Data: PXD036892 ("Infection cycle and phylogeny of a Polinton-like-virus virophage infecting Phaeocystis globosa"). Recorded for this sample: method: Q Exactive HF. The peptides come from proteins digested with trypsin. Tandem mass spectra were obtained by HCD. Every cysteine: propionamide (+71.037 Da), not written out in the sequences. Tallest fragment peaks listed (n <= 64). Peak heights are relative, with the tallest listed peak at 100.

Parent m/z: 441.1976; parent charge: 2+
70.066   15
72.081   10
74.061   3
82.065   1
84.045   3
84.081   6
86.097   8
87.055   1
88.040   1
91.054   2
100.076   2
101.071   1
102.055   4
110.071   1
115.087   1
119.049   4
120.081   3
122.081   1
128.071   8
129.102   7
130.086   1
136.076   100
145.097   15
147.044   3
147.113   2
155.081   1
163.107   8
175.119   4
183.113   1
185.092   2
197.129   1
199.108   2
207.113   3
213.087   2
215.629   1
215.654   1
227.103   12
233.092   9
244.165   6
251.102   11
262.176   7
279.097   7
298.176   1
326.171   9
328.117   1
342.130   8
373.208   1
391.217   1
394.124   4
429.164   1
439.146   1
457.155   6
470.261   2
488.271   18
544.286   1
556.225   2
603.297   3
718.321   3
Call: unknown
Measured neutral mass: 880.381 Da